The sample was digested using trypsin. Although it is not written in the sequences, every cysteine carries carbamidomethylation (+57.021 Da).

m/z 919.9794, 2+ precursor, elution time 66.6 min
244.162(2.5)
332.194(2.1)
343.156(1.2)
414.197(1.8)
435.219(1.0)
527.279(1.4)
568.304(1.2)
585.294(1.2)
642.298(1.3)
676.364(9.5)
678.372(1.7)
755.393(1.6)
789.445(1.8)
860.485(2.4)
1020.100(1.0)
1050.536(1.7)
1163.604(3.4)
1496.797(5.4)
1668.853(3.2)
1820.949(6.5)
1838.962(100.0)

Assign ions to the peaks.
244.162 [y2 +PK]; 676.364 [y6]; 789.445 [y7 +L]; 860.485 [y8 +A]; 1496.797 [y14]; 1668.853 [y16 +GD]; 343.156 [b4]; 414.197 [b5 +A]; 527.279 [b6 +L]; 642.298 [b7 +D]; 755.393 [b8 +L]; 1050.536 [b11 +SHA]; 1163.604 [b12 +L]; 1838.962 [p]

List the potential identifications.
AVGDALDLSHALPFTSPK - high, 99%